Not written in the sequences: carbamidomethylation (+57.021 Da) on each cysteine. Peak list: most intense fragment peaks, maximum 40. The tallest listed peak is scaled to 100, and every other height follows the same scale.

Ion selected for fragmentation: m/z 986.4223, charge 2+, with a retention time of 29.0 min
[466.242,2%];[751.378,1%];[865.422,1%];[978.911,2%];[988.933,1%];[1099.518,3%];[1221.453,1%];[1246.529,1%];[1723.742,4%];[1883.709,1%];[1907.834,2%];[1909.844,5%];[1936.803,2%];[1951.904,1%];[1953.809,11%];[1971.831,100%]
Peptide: M[Oxidation]TGEGSFM[Oxidation]YANGDIFSGR
Conf.: 0.90
PTMs: oxidation on M1 and oxidation on M8; Calculated mass: 1970.8139 Da; Error: +8.2 ppm; Bond coverage: 6 of 17; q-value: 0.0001
Labelled peaks: y4 466.24, y7 751.38, y8 865.42, y10 1099.52, b11 1221.45, y11 1246.53, y16 1723.74, parent 1971.83

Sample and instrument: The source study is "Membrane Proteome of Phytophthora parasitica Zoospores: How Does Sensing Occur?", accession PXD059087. Organism(s): Phytophthora nicotianae. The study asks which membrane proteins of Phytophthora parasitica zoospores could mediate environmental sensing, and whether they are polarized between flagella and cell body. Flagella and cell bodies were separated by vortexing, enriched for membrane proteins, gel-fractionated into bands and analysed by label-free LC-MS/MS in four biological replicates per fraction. Proteins were proteolysed with trypsin. Data were collected on timsTOF Pro.